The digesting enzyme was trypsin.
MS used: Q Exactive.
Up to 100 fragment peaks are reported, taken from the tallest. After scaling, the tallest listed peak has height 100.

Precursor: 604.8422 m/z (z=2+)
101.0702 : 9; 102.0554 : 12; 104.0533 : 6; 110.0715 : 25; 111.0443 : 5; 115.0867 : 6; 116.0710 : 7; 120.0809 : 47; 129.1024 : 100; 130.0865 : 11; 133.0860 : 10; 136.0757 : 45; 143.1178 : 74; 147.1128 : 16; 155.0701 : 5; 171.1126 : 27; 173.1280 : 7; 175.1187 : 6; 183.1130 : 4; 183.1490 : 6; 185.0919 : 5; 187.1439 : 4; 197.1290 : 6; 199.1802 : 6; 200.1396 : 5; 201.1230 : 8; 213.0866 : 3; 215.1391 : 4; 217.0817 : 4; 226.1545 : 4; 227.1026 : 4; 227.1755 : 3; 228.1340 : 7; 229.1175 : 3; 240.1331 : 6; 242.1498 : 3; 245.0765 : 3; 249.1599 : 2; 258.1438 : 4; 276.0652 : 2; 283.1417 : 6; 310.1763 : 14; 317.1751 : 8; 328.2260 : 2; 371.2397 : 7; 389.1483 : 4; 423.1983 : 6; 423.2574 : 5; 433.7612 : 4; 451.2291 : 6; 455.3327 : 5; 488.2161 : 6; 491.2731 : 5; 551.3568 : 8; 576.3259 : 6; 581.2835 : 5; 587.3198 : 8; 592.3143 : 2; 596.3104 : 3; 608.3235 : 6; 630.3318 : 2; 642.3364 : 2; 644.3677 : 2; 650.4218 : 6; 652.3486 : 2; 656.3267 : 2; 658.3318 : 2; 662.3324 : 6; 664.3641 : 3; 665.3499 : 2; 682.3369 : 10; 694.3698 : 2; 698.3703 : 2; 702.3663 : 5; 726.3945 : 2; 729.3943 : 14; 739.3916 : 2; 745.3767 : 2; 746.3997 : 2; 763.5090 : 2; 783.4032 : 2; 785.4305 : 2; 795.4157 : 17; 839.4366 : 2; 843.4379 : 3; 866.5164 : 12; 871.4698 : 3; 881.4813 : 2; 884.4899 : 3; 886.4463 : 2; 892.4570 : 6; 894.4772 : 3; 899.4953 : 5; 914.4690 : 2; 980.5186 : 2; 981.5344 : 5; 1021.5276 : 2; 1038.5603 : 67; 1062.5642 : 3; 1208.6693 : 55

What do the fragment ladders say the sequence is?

Precursor m/z 604.8422 at 2+ works out to 1207.670 Da neutral mass.

Reading from the C-terminal end, the y series starts at water plus a proton (19.018):
y1 147.1128: +128.0950 = K
y2 310.1763: +163.0635 = Y
y3 423.2574: +113.0811 = L/I
y4 551.3568: +128.0994 = K
y5 650.4218: +99.0650 = V
y6 763.5090: +113.0872 = L/I
y7 866.5164: +103.0074 = C
y8 981.5344: +115.0180 = D
y9 1038.5603: +57.0259 = G
Mass difference, last y ion to MH+: 170.12 = perhaps A + V, or G + L/I (order unknown)

Here is the b series, read from the N-terminus and starting from a proton (1.007):
b2 171.1126: +170.1053 = perhaps A + V, or G + L/I (order unknown)
b3 228.1340: +57.0214 = G
b? 658.3318: +430.1978 = an unread stretch
b? 899.4953: +241.1635 = perhaps K + L/I (order unknown)
b? 1062.5642: +163.0689 = Y
Between the last b ion and the whole peptide (MH+ - H2O): 128.10 = K

That gives <170.1053>GDCLVKLYK; these steps do not settle the rest. Leu and Ile weigh the same, so both are written L.

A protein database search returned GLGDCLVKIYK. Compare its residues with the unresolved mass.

GL accounts for the 170.1053 gap (calc. 170.106).
Total: 1207.663 Da calculated, 1207.670 Da from the precursor.

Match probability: 99%
Fragment matches: {"147.11": "y1", "310.18": "y2", "423.26": "y3", "551.36": "y4", "650.42": "y5", "763.51": "y6", "866.52": "y7", "433.76": "y7++", "981.53": "y8", "491.27": "y8++", "1038.56": "y9", "576.33": "y10++", "171.11": "b2", "228.13": "b3", "658.33": "b7", "899.50": "b9", "1062.56": "b10", "129.10": "y1-H2O", "130.09": "y1-NH3", "1021.53": "y9-NH3", "881.48": "b9-H2O", "143.12": "a2", "200.14": "a3", "630.33": "a7", "1208.67": "p", "276.07": "internal-GDC", "389.15": "internal-LGDC", "136.08": "Y immonium"}